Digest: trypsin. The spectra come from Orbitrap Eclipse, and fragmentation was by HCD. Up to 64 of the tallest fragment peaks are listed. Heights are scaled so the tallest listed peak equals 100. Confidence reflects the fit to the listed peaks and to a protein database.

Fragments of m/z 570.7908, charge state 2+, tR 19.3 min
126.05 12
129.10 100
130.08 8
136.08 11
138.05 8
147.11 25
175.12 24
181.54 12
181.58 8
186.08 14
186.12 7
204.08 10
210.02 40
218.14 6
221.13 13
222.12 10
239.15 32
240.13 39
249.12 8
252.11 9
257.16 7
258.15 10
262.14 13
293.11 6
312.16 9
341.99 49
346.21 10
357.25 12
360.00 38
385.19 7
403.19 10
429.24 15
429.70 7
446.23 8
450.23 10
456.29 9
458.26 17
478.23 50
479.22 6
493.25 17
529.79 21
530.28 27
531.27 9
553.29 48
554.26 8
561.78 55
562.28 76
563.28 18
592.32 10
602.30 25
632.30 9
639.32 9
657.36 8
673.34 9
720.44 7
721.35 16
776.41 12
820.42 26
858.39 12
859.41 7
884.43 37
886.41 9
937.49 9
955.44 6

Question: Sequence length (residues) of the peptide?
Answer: The peptide is 9 residues long.

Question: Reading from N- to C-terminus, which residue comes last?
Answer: Lysine (K)

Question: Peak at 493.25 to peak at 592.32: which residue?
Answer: The spacing comes out at 99.07. That corresponds to valine (V), residue mass 99.07.

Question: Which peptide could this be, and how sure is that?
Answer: QKYEVM[+15.9949]AQK
Confidence: almost certain

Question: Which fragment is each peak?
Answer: 129.10 (y1-H2O); 130.08 (y1-NH3); 136.08 (immonium Y); 147.11 (y1); 239.15 (b2-H2O); 240.13 (b2-NH3); 257.16 (b2); 258.15 (y2-NH3); 346.21 (y3); 403.19 (b3-NH3); 493.25 (y4); 561.78 (parent-H2O 2+); 562.28 (parent-NH3 2+); 592.32 (y5); 657.36 (y6-CH4SO); 721.35 (y6); 820.42 (y7-CH4SO); 884.43 (y7)

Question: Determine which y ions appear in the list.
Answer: y1, y3, y4, y5, y6 and y7.